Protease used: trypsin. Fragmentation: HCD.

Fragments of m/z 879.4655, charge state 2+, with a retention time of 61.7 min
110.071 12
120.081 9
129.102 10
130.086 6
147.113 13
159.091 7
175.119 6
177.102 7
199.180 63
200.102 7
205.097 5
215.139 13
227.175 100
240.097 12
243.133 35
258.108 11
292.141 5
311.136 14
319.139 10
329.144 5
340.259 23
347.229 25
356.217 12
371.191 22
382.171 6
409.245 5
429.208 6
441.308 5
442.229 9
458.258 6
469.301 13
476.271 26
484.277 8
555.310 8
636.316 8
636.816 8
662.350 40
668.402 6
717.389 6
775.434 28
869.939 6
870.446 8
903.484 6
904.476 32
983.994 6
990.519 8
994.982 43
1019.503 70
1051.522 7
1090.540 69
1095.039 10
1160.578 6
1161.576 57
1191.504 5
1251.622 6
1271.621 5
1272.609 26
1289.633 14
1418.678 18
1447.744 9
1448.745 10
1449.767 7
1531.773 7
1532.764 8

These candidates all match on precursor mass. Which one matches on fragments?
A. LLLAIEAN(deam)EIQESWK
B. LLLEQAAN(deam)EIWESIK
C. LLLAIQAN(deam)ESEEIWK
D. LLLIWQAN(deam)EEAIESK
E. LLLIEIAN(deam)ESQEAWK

B: LLLEQAAN(deam)EIWESIK. Series b and y, matched ions: 5 for A, 16 for B, 5 for C, 6 for D and 5 for E.

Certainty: near certain
Marked peaks: 129.102 [y(1)-18] | 130.086 [y(1)-17] | 147.113 [y(1)] | 159.091 [immonium W] | 199.180 [a(2)] | 200.102 [int QA] | 215.139 [int LE-28] | 227.175 [b(2)] | 240.097 [int EQ-18] | 243.133 [int LE] | 258.108 [int EQ] | 311.136 [int EQA-18] | 329.144 [int EQA] | 340.259 [b(3)] | 347.229 [y(3)] | 356.217 [int LLE] | 371.191 [int LEQ] | 441.308 [a(4)] | 442.229 [int LEQA] | 458.258 [y(4)-18] | 469.301 [b(4)] | 476.271 [y(4)] | 484.277 [int LLEQ] | 636.316 [y(11)-18^2] | 636.816 [y(11)-18^2 13C] | 662.350 [y(5)] | 668.402 [b(6)] | 775.434 [y(6)] | 904.476 [y(7)] | 1019.503 [y(8)] | 1090.540 [y(9)] | 1161.576 [y(10)] | 1271.621 [y(11)-18] | 1272.609 [y(11)-17] | 1289.633 [y(11)] | 1418.678 [y(12)] | 1531.773 [y(13)] | 1532.764 [y(13) 13C]